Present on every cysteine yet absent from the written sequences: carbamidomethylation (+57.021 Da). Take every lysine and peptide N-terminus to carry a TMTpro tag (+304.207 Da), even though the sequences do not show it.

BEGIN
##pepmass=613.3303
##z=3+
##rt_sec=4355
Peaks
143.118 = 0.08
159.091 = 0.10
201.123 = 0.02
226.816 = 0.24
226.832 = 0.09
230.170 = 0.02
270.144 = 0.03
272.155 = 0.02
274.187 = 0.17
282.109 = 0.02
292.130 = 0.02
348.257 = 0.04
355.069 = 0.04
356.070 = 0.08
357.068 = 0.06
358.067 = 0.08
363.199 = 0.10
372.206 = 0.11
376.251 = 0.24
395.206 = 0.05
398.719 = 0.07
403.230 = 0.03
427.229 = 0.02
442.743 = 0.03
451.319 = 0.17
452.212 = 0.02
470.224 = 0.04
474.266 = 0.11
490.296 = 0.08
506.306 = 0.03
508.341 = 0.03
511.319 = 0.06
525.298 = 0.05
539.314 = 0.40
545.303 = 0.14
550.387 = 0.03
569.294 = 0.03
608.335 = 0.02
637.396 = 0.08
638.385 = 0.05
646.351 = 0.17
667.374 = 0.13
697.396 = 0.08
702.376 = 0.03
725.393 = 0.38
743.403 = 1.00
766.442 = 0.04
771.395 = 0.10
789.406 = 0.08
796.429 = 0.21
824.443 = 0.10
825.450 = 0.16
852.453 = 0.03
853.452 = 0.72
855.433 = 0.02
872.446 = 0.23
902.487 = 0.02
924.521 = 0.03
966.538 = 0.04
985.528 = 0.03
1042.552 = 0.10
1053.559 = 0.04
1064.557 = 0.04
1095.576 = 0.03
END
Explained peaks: 274.187 y2, 403.230 y3, 474.266 y4, 545.303 y5, 646.351 y6, 743.403 y7, 372.206 y7++, 872.446 y8, 985.528 y9, 1042.552 y10, 376.251 b1, 539.314 b2, 725.393 b3, 796.429 b4, 853.452 b5, 966.538 b6, 1095.576 b7, 363.199 y7-H2O++, 348.257 a1, 511.319 a2, 697.396 a3, 270.144 int(PTA), 470.224 int(PTAAE), 569.294 int(PTAAEV), 159.091 Imm-W
Matches: {"AYWAGIEPTAAEVR": 0.99}
Mods: only the fixed ones; Molecular formula: C78[13C]7H129N19[15N]2O24; Calculated mass: 1836.9695 Da; Precursor mass error: -0.2 ppm; Matched intensity: 67%; Bond coverage: 12 of 13; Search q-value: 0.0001; From protein: Uncharacterized protein (Bd1543, Q6MMT0); Species: Bdellovibrio bacteriovorus; Order not shown by the fragments: V13-R14

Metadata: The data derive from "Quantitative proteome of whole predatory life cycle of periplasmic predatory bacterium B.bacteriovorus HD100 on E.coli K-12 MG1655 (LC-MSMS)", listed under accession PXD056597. The sample was sourced from Bdellovibrio bacteriovorus HD100. The peptides result from digestion with trypsin. The experiment used Orbitrap Fusion Lumos as its mass spectrometer.